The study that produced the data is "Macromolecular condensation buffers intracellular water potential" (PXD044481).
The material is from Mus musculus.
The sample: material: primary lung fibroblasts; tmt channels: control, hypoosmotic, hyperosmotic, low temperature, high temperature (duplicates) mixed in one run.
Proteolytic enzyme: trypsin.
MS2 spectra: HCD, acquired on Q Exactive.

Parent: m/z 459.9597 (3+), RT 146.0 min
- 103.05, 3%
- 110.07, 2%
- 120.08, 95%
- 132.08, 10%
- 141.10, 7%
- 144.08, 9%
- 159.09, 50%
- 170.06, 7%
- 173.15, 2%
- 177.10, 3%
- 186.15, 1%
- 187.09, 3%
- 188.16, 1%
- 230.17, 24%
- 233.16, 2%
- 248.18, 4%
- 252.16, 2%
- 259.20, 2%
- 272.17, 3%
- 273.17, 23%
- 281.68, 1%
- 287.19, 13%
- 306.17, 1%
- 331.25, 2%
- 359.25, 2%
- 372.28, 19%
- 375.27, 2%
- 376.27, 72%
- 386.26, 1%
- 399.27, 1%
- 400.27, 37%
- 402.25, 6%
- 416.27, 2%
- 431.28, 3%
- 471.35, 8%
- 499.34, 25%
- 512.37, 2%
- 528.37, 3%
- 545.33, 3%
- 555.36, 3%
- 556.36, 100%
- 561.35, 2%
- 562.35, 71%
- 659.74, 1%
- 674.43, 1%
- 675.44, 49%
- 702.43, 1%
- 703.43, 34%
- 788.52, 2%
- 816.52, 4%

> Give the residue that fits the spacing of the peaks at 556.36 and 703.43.
A gap of 147.07 fits phenylalanine (F), residue mass 147.07.

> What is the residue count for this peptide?
Peptide length = 8 residues.

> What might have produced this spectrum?
[+229.1629]-GLVGFLWK[+229.1629] (confidence 99%)

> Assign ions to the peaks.
376.27 → y1+ +K[+229.1629]
562.35 → y2+ +W
281.68 → y2++
675.44 → y3+ +L
287.19 → b1+ +[+229.1629]-G
400.27 → b2+ +L
499.34 → b3+ +V
556.36 → b4+ +G
703.43 → b5+ +F
816.52 → b6+ +L
359.25 → y1-NH3+
545.33 → y2-NH3+
273.17 → y2-NH3++
259.20 → a1+
372.28 → a2+
471.35 → a3+
528.37 → a4+
788.52 → a6+
120.08 → immonium F
159.09 → immonium W
230.17 → cleaved tag

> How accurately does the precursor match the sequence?
m/z (calc) = 459.9601; error = -1.0 ppm.

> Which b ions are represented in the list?
b1, b2, b3, b4, b5 and b6.

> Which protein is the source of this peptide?
Nidogen-1 (Nid1, P10493), residues 224 to 231.